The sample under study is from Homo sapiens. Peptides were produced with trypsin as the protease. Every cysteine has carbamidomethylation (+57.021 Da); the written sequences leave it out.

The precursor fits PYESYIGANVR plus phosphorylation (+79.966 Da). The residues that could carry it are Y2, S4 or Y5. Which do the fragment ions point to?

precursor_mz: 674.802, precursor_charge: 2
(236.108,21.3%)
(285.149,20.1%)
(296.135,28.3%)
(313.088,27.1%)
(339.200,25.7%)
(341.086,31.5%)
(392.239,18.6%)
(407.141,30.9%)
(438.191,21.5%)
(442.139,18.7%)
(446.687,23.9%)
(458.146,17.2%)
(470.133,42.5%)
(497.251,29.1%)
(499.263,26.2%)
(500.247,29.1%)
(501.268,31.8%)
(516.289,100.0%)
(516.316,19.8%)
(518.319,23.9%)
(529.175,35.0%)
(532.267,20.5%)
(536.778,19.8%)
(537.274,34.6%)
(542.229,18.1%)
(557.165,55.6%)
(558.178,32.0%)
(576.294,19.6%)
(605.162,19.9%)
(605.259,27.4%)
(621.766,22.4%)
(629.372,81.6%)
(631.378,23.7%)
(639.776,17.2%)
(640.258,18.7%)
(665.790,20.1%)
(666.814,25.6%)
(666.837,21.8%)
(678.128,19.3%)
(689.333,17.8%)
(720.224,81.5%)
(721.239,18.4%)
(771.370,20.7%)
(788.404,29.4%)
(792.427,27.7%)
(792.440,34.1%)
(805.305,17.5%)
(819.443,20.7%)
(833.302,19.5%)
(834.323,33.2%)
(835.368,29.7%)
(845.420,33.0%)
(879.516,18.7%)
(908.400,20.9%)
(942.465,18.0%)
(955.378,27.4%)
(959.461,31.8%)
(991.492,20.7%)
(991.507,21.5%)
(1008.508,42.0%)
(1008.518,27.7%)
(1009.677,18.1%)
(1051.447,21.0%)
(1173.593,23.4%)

Supporting ion data: b2 at 341.086, b3 at 470.133 and y9 at 1008.508. Fit: Y2, not S4. For b3 at 470.133, b4 at 557.165 and y9 at 1008.508, Y2 gives a match and placement on Y5 gives none. The location is Y2: PY[Phospho]ESYIGANVR.

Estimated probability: 99%
Annotated peaks: 516.29 (y5) | 629.37 (y6 +I) | 792.44 (y7 +Y) | 1008.51 (y9 +ES) | 341.09 (b2 +PY[Phospho]) | 470.13 (b3 +E) | 557.17 (b4 +S) | 720.22 (b5 +Y) | 833.30 (b6 +I) | 499.26 (y5-NH3) | 991.49 (y9-NH3) | 442.14 (a3) | 665.79 (parent-H2O 2+)